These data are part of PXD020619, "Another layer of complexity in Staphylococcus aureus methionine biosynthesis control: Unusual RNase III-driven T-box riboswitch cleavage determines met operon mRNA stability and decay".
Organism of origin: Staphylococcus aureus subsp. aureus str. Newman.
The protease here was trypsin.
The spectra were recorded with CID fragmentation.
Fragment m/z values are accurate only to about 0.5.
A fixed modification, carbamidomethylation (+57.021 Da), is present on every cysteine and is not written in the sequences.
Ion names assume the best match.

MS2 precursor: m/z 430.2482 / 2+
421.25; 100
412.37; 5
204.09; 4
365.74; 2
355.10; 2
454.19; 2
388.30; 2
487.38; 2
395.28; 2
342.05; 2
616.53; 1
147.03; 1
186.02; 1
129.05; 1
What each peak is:
ion	m/z
y_6(2+)	365.74
p-H2O(2+)	421.25
Best match: ENEVIKK
Probability correct: 99%
Competing matches: -
Chemical formula: C37H66N10O13; Theoretical neutral mass: 858.4811 Da; Precursor error: +0.9 ppm; Bond coverage: 1 of 6; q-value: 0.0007; Measured neutral mass: 858.482 Da; Stretches of unproven order: N2-K7